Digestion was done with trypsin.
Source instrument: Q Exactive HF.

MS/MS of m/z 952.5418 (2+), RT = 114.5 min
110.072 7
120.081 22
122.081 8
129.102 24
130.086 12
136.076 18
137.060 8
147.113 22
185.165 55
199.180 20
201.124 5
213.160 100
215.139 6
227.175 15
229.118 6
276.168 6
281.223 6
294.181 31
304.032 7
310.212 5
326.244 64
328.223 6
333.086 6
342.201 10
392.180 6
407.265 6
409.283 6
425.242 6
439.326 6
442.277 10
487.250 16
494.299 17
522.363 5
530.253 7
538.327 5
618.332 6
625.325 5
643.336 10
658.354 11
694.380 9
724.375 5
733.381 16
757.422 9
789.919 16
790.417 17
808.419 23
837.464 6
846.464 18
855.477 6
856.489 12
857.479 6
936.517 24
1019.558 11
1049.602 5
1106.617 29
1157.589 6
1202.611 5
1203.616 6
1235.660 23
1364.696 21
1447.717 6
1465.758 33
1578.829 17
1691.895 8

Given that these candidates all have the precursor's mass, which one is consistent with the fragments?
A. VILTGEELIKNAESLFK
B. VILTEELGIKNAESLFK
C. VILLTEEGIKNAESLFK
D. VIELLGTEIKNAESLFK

Answer: C

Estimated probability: 99%
Fragment annotation:
- 120.081: imm(F)
- 129.102: y1-H2O
- 130.086: y1-NH3
- 147.113: y1
- 185.165: a2
- 199.180: int(IL-CO)
- 201.124: int(SL)
- 213.160: b2
- 215.139: int(LT)
- 227.175: int(IL)
- 276.168: y2-H2O
- 294.181: y2
- 310.212: int(LLT-H2O)
- 326.244: b3
- 328.223: int(LLT)
- 407.265: y3
- 439.326: b4
- 494.299: y4
- 522.363: b5-H2O
- 618.332: y11 2+
- 694.380: y6
- 724.375: y13-H2O 2+
- 733.381: y13 2+
- 789.919: y14 2+
- 790.417: y7-H2O
- 808.419: y7
- 837.464: b8-H2O
- 846.464: y15 2+
- 855.477: b8
- 936.517: y8
- 1049.602: y9
- 1106.617: y10
- 1235.660: y11
- 1364.696: y12
- 1447.717: y13-H2O
- 1465.758: y13
- 1578.829: y14
- 1691.895: y15